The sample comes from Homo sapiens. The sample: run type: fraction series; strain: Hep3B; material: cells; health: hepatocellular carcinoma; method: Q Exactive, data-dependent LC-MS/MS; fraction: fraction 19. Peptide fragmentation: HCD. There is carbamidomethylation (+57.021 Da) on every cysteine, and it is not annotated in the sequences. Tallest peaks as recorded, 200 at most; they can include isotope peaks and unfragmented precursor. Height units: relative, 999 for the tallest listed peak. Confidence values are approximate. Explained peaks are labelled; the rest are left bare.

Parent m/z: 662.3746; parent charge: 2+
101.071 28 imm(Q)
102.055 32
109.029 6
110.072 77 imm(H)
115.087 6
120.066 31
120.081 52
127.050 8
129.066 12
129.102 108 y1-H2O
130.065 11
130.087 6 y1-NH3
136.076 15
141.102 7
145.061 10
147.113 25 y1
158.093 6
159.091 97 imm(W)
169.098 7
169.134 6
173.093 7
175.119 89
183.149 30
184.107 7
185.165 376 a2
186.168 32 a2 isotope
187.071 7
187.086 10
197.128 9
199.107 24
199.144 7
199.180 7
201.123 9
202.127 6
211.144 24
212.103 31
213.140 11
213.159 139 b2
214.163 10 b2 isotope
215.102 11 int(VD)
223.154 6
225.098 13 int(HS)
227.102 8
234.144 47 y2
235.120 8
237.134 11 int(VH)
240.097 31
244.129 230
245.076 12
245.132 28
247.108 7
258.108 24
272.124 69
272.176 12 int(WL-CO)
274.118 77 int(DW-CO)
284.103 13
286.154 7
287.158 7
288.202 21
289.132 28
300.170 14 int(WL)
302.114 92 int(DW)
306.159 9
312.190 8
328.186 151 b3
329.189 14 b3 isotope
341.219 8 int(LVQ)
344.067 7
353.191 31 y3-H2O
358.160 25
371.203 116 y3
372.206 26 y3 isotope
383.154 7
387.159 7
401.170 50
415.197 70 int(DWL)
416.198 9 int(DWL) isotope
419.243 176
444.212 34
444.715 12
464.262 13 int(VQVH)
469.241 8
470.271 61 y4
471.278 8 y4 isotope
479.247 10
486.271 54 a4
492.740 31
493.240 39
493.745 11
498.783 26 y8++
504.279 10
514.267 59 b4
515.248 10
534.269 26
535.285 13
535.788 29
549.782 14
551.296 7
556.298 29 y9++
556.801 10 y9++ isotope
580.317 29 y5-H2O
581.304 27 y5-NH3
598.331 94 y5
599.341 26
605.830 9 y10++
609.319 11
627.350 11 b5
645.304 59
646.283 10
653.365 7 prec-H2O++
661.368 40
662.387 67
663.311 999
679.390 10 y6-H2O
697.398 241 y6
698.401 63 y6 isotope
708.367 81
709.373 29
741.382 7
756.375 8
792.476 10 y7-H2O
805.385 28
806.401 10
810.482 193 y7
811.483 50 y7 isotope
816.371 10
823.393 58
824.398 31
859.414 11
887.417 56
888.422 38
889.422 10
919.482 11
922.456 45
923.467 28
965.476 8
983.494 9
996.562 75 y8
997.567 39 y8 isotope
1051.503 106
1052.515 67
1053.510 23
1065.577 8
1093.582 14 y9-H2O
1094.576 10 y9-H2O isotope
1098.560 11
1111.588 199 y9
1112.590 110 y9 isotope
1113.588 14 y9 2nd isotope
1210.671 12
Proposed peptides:
  LVDWLVQVHSK	0.99
Monoisotopic mass: 1322.7347 Da | Mass error: -0.0 ppm | Explained intensity: 47% | Bonds covered: 10 of 10 | From protein: G2/mitotic-specific cyclin-B2 (CCNB2, O95067) | Protein positions: 169-179 | Taxon: Homo sapiens | Observed mass: 1322.735 Da | Residues the ladder does not order: none